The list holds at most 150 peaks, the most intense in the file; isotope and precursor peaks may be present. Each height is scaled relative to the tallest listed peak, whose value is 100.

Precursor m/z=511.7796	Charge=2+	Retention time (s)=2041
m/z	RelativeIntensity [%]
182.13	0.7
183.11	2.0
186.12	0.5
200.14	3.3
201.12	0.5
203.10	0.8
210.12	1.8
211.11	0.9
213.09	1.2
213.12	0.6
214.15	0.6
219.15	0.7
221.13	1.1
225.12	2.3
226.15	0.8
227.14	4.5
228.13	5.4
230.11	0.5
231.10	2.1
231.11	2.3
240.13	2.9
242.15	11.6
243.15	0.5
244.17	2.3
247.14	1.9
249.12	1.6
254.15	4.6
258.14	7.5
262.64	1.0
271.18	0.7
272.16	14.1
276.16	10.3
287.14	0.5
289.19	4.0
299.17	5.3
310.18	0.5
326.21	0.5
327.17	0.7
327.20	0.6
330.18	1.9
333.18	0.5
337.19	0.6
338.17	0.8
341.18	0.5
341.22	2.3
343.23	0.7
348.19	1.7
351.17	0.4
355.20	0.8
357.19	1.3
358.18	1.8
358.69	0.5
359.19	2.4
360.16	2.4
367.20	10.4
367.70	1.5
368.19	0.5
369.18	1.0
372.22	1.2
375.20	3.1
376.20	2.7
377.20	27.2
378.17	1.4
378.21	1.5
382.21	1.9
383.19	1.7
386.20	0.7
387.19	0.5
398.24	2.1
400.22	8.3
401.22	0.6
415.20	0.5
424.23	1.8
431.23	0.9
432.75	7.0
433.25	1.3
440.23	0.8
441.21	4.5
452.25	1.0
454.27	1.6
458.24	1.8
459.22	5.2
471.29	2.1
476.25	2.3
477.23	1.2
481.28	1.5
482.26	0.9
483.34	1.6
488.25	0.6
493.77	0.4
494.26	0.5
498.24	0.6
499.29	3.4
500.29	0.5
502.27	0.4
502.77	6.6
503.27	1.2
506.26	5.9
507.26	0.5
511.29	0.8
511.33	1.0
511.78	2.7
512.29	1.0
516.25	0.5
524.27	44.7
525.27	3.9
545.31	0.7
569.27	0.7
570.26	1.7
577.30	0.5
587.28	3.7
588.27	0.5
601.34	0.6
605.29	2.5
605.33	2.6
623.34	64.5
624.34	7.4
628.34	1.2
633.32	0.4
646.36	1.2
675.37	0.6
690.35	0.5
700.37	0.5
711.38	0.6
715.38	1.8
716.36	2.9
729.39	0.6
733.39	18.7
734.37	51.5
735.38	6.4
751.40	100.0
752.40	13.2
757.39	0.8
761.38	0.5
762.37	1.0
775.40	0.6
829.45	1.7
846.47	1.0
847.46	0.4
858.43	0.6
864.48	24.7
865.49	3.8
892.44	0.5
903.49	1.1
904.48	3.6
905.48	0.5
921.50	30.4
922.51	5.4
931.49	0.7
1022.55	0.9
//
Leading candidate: TGIQVFTEK
Estimated confidence: 99%
Close rivals: none
Modified residues: none
Formula: C46H75N11O15
Calculated monoisotopic mass: 1021.5444 Da
Mass error: +0.2 ppm
Matched intensity: 87%
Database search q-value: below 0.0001
Observed mass: 1021.545 Da
Peak identities: internal-QV-28 200.14, internal-TE-28 203.10, internal-TE-18 213.09, internal-IQ-28 214.15, internal-VF-28 219.15, internal-FT-28 221.13, internal-QV 228.13, internal-TE 231.10, internal-FT-18 231.11, internal-IQ 242.15, internal-IQ+i 243.15, a3 244.17, internal-VF 247.14, internal-FT 249.12, b3-18 254.15, y2-18 258.14, y4(2+) 262.64, b3 272.16, y2 276.16, internal-GIQ 299.17, internal-VFT-18 330.18, internal-IQV 341.22, internal-VFT 348.19, y3-18 359.19, internal-FTE-18 360.16, y6-18(2+) 367.20, y6-18(2+)+i 367.70, a4 372.22, internal-QVF 375.20, y3 377.20, internal-FTE 378.17, y3+i 378.21, b4-18 382.21, b4-17 383.19, internal-GIQV 398.24, b4 400.22, b4+i 401.22, y7-17(2+) 424.23, y7(2+) 432.75, y7(2+)+i 433.25, y8-18(2+) 452.25, a5 471.29, internal-QVFT 476.25, internal-VFTE 477.23, b5-18 481.28, b5-17 482.26, b5 499.29, b5+i 500.29, parent-18(2+) 502.77, parent-18(2+)+i 503.27, y4-18 506.26, y4-18+i 507.26, parent(2+) 511.78, parent(2+)+i 512.29, y4 524.27, y4+i 525.27, y5-18 605.33, y5 623.34, y5+i 624.34, b6-18 628.34, b6 646.36, b7-18 729.39, y6-18 733.39, y6-17 734.37, y6-17+i 735.38, y6 751.40, y6+i 752.40, y7-18 846.47, y7-17 847.46, b8-18 858.43, y7 864.48, y7+i 865.49, y8-18 903.49, y8-17 904.48, y8-17+i 905.48, y8 921.50, y8+i 922.51, parent 1022.55

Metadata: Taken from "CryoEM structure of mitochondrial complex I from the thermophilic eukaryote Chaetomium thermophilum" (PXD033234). The sample was obtained from Thermochaetoides thermophila. Mitochondrial complex I was purified from the thermophilic fungus Chaetomium thermophilum for a cryo-EM structure study. A single proteomic run checks the protein composition of the purified complex. Sample details: material: purified mitochondrial complex I. Proteins were subjected to digestion with trypsin. Acquired on Orbitrap Fusion Lumos with HCD.